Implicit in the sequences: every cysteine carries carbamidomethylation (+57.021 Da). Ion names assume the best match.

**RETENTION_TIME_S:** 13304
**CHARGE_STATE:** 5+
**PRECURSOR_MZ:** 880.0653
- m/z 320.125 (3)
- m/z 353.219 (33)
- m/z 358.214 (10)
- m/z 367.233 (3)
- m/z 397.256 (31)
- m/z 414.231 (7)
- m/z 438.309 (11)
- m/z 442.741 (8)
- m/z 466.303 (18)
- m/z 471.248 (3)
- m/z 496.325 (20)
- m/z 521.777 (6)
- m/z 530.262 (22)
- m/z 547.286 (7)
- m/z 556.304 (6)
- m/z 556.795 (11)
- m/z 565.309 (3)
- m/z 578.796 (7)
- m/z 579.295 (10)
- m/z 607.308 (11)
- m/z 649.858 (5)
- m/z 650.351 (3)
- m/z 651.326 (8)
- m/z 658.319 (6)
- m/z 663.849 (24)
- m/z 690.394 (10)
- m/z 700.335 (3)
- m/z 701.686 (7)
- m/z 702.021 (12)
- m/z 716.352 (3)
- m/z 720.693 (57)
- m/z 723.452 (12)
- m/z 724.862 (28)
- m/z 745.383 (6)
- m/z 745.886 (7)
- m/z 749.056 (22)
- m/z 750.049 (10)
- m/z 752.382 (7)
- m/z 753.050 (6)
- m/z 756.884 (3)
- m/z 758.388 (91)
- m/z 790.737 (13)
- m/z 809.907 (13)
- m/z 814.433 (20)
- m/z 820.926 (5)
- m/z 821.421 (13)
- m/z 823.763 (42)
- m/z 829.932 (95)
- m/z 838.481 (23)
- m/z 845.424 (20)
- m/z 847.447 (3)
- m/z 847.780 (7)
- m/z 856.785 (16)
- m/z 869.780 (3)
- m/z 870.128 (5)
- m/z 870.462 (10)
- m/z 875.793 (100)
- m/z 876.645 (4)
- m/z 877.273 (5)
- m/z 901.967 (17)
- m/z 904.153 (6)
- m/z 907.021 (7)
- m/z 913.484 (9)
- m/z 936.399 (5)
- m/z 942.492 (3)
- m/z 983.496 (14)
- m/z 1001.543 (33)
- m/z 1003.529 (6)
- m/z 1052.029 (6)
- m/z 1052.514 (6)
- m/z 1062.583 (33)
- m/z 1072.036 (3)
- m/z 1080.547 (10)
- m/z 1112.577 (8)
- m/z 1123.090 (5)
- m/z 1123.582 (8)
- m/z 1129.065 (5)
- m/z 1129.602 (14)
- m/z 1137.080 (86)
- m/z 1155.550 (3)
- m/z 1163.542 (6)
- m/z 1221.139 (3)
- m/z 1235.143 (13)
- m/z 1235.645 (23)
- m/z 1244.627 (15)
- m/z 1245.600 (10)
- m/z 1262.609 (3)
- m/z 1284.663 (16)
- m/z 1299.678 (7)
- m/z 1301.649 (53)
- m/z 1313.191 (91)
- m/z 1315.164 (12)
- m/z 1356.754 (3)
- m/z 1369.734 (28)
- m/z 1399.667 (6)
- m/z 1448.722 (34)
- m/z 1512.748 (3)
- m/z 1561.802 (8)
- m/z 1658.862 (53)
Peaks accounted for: 397.26 y3 +HLK, 496.33 y4 +V, 723.45 y6 +NI, 838.48 y7 +D, 1001.54 y8 +Y, 1129.60 y9 +Q, 565.31 y9++, 1244.63 y10 +D, 1301.65 y11 +G, 651.33 y11++, 1448.72 y12 +F, 724.86 y12++, 1561.80 y13 +L, 1658.86 y14 +P, 829.93 y14++, 1062.58 y19++, 814.43 y37^5, 690.39 b6, 414.23 b7++ +H, 442.74 b8++ +G, 471.25 b9++ +G, 521.78 b10++ +T, 578.80 b11++ +N, 607.31 b12++ +G, 663.85 b13++ +I, 745.38 b14++ +Y, 809.91 b15++ +E, 845.42 b16++ +A, 901.97 b17++ +I, 983.50 b18++ +Y, 1052.03 b19++ +H, 701.69 b19+++, 1080.55 b20++ +G, 720.69 b20+++, 1137.08 b21++ +I, 758.39 b21+++, 790.74 b22+++ +P, 1235.14 b23++ +V, 823.76 b23+++, 1284.66 b24++ +V, 856.79 b24+++, 1313.19 b25++ +G, 875.79 b25+++, 1369.73 b26++ +I, 913.48 b26+++, 1112.58 y9-NH3, 556.30 y9-H2O++, 556.80 y9-NH3++, 716.35 y12-NH3++, 820.93 y14-H2O++, 821.42 y14-NH3++, 320.13 int(FGD), 353.22 int(PVVG), 358.21 int(PLF), 367.23 int(GIPV), 466.30 int(PVVGI), 530.26 int(PLFGD), 658.32 int(PLFGDQ), 579.30 b11++ isotope, 702.02 b19+++ isotope, 745.89 b14++ isotope, 1235.65 b23++ isotope
Best candidate: TRAFITHGGTNGIYEAIYHGIPVVGIPLFGDQYDNIVHLK
Posterior probability: 0.99
Modified residues: none; Formula: C204H307N53O56; Calculated mass: 4395.2804 Da; Share of listed intensity explained: 86%; Backbone bonds with an ion: 32 of 39; Stretches of unproven order: T1-A3, F4-T6, N35-I36, H38-K40

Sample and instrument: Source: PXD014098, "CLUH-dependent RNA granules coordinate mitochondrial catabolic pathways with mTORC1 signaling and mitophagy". The sample was taken from Mus musculus. Sample conditions: material: primary hepatocytes; genotype: liver-specific Cluh knockout. Digestion protease: trypsin. MS instrument: Q Exactive | fragmentation: HCD.